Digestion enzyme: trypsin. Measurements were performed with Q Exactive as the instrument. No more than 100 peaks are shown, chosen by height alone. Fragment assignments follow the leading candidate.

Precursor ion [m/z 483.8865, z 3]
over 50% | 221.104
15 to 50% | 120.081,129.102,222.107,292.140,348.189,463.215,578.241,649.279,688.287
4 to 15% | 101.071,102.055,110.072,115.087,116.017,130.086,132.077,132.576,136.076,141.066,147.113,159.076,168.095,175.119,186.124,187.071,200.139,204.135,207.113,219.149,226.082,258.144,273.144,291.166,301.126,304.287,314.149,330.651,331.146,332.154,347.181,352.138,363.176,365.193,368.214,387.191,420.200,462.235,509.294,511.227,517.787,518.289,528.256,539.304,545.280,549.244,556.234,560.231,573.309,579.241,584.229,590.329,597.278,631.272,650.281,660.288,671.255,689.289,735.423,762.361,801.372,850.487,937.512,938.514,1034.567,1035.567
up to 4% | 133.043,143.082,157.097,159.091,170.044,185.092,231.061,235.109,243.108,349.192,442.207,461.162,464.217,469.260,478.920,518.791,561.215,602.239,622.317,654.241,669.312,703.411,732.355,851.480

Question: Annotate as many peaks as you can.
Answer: 110.072 (immonium H) | 129.102 (y1-H2O) | 130.086 (y1-NH3) | 133.043 (immonium C(cam)) | 136.076 (immonium Y) | 147.113 (y1) | 186.124 (y2-H2O) | 200.139 (a2) | 204.135 (y2) | 291.166 (y3) | 347.181 (b3-H2O) | 348.189 (y4) | 349.192 (y4 13C) | 365.193 (b3) | 461.162 (int HYC[Carbamidomethyl]) | 463.215 (y5) | 464.217 (y5 13C) | 511.227 (b4-NH3) | 528.256 (b4) | 560.231 (y6-H2O) | 561.215 (y6-NH3) | 578.241 (y6) | 579.241 (y6 13C) | 631.272 (y7-H2O) | 649.279 (y7) | 650.281 (y7 13C) | 660.288 (a5) | 671.255 (b5-NH3) | 688.287 (b5) | 689.289 (b5 13C) | 762.361 (y8) | 801.372 (b6)

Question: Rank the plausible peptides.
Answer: NIHYC[Carbamidomethyl]IADDGSGK
Match probability: 99%

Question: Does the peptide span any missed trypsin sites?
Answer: No.

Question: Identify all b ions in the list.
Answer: b3, b4, b5 and b6.